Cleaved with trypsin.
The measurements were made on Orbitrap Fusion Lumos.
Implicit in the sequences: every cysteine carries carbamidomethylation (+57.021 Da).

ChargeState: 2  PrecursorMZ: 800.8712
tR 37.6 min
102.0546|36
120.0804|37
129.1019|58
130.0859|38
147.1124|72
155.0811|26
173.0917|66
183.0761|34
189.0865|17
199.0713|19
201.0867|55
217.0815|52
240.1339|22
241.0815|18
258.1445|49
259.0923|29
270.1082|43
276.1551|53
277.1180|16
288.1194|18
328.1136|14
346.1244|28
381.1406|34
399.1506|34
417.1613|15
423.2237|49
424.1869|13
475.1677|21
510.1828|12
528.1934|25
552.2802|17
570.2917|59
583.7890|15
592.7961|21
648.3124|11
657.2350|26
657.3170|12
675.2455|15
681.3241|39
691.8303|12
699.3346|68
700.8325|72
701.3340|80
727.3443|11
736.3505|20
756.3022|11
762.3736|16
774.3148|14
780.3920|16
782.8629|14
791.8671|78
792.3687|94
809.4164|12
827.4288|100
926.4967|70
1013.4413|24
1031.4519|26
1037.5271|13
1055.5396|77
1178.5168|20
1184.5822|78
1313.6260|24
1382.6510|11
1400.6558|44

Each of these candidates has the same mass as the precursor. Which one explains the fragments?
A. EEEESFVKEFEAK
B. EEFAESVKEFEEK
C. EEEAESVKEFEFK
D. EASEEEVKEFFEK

Choice D, EASEEEVKEFFEK. Match counts for b and y ions: 3 for A, 5 for B, 12 for C and 22 for D.

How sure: near certain
Marked peaks: 147.1124 y1, 276.1551 y2, 423.2237 y3, 570.2917 y4, 699.3346 y5, 827.4288 y6, 926.4967 y7, 1055.5396 y8, 1184.5822 y9, 592.7961 y9++, 1313.6260 y10, 657.3170 y10++, 1400.6558 y11, 700.8325 y11++, 736.3505 y12++, 201.0867 b2, 288.1194 b3, 417.1613 b4, 675.2455 b6, 774.3148 b7, 1031.4519 b9, 1178.5168 b10, 129.1019 y1-H2O, 130.0859 y1-NH3, 258.1445 y2-H2O, 552.2802 y4-H2O, 681.3241 y5-H2O, 809.4164 y6-H2O, 1037.5271 y8-H2O, 583.7890 y9-H2O++, 648.3124 y10-H2O++, 1382.6510 y11-H2O, 691.8303 y11-H2O++, 727.3443 y12-H2O++, 183.0761 b2-H2O, 270.1082 b3-H2O, 399.1506 b4-H2O, 528.1934 b5-H2O, 657.2350 b6-H2O, 756.3022 b7-H2O, 1013.4413 b9-H2O, 102.0546 a1, 173.0917 a2, 791.8671 precursor-H2O++, 189.0865 SE-CO internal, 199.0713 SE-H2O internal, 217.0815 SE internal, 241.0815 EE-H2O internal, 259.0923 EE internal, 277.1180 EF internal, 328.1136 SEE-H2O internal, 346.1244 SEE internal, 424.1869 EFF internal, 475.1677 SEEE internal, 120.0804 immonium F, 701.3340 y11++ isotope, 792.3687 precursor-H2O++ isotope